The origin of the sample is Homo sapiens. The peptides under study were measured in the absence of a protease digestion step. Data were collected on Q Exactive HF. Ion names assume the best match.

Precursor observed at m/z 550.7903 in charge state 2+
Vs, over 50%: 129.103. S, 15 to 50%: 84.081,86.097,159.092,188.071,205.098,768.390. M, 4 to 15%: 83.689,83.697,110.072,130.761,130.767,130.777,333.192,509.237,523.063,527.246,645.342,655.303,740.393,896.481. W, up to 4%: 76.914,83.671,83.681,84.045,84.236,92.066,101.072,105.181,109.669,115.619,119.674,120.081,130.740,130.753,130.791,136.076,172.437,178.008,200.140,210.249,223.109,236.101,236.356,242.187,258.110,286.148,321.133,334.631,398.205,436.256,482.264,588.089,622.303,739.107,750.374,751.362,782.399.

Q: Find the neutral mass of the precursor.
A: Evaluating 2 × (m/z − 1.00728) gives 1099.566 Da.

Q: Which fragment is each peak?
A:
m/z 205.098: y1
m/z 333.192: y2
m/z 398.205: b4
m/z 527.246: b5
m/z 655.303: b6
m/z 768.390: b7
m/z 896.481: b8
m/z 509.237: b5-H2O
m/z 750.374: b7-H2O
m/z 751.362: b7-NH3
m/z 84.045: a1
m/z 740.393: a7
m/z 84.081: imm K-NH3
m/z 86.097: imm L/I
m/z 101.072: imm Q
m/z 159.092: imm W

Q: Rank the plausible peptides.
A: {"[-17.0265]-QSAKEQIKW": "99%"}

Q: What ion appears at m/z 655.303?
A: m/z 655.303 is assigned as b6, that is, the first 6 residues (QSAKEQ), charge 1+.

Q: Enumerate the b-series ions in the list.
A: b4, b5, b6, b7 and b8.

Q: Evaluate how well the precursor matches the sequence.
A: m/z calculated: 550.7904. Resulting error: -0.1 ppm.

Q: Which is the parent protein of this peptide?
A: Coatomer subunit zeta-1 (COPZ1, P61923), residues 165 to 173; number of other genes with the same peptide: 1.